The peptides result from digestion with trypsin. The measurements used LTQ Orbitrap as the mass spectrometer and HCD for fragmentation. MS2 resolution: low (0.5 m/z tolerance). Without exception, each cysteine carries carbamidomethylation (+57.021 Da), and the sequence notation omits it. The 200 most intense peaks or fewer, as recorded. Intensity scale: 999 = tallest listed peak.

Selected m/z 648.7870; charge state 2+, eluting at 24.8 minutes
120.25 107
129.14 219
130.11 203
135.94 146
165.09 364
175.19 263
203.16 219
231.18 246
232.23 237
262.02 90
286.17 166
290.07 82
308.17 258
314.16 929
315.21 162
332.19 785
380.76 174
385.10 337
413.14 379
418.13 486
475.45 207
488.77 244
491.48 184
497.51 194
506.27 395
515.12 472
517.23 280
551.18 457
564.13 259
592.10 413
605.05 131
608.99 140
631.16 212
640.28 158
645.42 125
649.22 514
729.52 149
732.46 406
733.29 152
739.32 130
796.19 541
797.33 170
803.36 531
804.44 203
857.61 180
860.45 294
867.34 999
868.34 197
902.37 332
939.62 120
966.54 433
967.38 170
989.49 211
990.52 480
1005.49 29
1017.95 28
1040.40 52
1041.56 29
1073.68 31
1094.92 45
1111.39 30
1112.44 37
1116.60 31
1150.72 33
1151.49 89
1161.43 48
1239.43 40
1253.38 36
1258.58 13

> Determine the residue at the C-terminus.
R, that is, arginine.

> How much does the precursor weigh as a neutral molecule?
Evaluating 2 × (m/z − 1.00728) gives 1295.559 Da.

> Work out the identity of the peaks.
  175.19 y1
  418.13 y4
  517.23 y5
  645.42 y6
  860.45 y8
  989.49 y9
  308.17 b2
  551.18 b4
  290.07 b2-H2O

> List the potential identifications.
FCENTQVGEGR (99%)

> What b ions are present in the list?
b2 and b4.

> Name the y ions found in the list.
y1, y4, y5, y6, y8 and y9.

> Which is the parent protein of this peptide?
Golgi apparatus protein 1 (glg1b, Q0P419), residues 286 to 296.